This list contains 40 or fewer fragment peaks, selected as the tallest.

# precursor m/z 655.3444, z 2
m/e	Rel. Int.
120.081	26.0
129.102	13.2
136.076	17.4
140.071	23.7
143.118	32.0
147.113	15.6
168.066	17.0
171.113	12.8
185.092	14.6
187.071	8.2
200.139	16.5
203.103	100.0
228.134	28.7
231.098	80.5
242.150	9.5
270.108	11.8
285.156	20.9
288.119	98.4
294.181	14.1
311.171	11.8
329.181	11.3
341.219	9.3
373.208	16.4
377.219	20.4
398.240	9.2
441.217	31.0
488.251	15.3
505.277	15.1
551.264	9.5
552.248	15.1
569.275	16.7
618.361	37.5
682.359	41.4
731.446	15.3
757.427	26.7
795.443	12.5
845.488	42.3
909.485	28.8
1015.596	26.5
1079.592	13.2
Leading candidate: TEGINILQM[+15.9949]FK
Assignment confidence: high
Lower-ranked matches: nothing close
Monoisotopic mass: 1308.6748 Da; Precursor mass error: -0.4 ppm; Explained intensity: 84%; Neutral mass: 1308.674 Da; Order not fixed by the main ion series: T1-E2
Labelled peaks: 120.081 is Imm-F, 129.102 is y_1-H2O, 143.118 is int(GI-CO), 147.113 is y_1, 171.113 is int(GI), 187.071 is int(EG), 200.139 is int(IN-CO), 203.103 is a_2, 228.134 is int(IN), 231.098 is b_2, 242.150 is int(LQ), 270.108 is b_3-H2O, 285.156 is int(GIN), 288.119 is b_3, 294.181 is y_2, 341.219 is int(INI), 377.219 is y_3-CH4SO, 398.240 is int(GINI), 441.217 is y_3, 505.277 is y_4-CH4SO, 551.264 is y_4-H2O, 552.248 is y_4-NH3, 569.275 is y_4, 618.361 is y_5-CH4SO, 682.359 is y_5, 731.446 is y_6-CH4SO, 795.443 is y_6, 845.488 is y_7-CH4SO, 909.485 is y_7, 1015.596 is y_9-CH4SO, 1079.592 is y_9

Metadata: Species listed for the study: Spodoptera frugiperda and Trichoplusia ni. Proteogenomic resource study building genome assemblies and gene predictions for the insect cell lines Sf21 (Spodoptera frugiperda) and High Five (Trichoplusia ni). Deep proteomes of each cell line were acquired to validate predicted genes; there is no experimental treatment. The digesting enzyme was trypsin. Note that fragments of known charge are reported as if singly charged.